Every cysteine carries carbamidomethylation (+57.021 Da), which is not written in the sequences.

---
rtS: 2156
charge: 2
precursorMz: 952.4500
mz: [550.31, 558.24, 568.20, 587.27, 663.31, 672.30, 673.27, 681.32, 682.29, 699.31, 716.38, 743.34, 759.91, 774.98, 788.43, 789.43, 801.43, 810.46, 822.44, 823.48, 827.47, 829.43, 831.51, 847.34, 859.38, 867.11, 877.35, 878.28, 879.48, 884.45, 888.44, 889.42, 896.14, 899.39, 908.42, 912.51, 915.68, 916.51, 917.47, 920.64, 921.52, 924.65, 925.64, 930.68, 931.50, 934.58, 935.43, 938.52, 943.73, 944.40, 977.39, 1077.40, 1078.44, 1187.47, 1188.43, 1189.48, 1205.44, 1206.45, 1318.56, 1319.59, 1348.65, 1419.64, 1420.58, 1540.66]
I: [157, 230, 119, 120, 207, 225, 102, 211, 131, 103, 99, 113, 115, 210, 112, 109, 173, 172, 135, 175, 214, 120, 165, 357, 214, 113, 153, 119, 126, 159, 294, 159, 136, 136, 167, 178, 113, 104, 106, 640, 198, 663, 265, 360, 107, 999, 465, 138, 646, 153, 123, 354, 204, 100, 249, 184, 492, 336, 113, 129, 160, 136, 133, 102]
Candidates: {"ELIETIQEM(ox)ENSTTLH": 0.99}
Precursor mass error: -1.4 ppm
Matched intensity: 37%
Bond coverage: 9 of 15
Residues whose order the peaks leave open: E1-L2, E8-M9, S12-H16
Matched peaks:
y5	558.24
b5-18	568.20
y6	672.30
y6 13C	673.27
b6-18	681.32
b6	699.31
y13^2+	774.98
y7	801.43
b7-17	810.46
b7	827.47
y14^2+	831.51
b8-18	938.52
precursor-18^2+	943.73
y9	1077.40
y9 13C	1078.44
y10-18	1187.47
y10-17	1188.43
y10-17 13C	1189.48
y10	1205.44
y10 13C	1206.45
y11	1318.56
y12	1419.64
y12 13C	1420.58

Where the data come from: Conditions of this sample: run type: standard; material: synthetic tryptic peptide pool. Recorded with CID fragmentation (instrument: Orbitrap Fusion ETD). Fragment tolerance: 0.5 m/z. These are synthetic peptides, not a digest.